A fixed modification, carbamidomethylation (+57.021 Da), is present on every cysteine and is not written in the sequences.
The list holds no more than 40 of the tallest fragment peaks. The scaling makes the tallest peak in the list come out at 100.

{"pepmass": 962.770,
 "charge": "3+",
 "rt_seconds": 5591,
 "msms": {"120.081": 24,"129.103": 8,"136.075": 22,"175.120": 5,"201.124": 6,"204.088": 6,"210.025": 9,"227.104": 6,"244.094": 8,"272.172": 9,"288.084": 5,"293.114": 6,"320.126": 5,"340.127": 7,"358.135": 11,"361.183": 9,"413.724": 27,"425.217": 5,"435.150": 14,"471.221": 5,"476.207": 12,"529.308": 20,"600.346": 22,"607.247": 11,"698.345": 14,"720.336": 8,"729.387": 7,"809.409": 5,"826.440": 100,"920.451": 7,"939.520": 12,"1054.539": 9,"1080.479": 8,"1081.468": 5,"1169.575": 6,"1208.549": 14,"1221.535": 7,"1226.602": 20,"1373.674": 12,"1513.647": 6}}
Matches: {"ENNITKDDGSFYEFGDDIPEAPERK": "secure, 99%"}
Mods: none; Elemental formula: C125H184N32O47; Intensity explained: 77%; Cleavages seen: 13 of 24; Protein match: Asparagine--tRNA ligase, cytoplasmic (DPMN_115453, A0A9D4QSH3)
Fragment ions:
120.081,imm(F)
129.103,y1-H2O
136.075,imm(Y)
227.104,internal PE
244.094,b2
288.084,internal DDG
293.114,internal YE
320.126,internal FGD
340.127,b3-H2O
358.135,b3
413.724,y7 2+
435.150,internal FGDD
471.221,b4
529.308,y4
600.346,y5
729.387,y6
809.409,y7-NH3
826.440,y7
939.520,y8
1054.539,y9
1169.575,y10
1208.549,y21 2+
1221.535,b11
1226.602,y11
1373.674,y12
1513.647,b13

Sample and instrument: This sample is of Dreissena rostriformis bugensis origin. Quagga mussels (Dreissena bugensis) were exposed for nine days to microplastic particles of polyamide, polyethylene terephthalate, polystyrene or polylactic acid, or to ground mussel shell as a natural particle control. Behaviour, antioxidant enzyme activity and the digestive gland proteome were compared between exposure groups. Enzyme used for proteolysis: trypsin. The mass spectrometer was Q Exactive HF-X.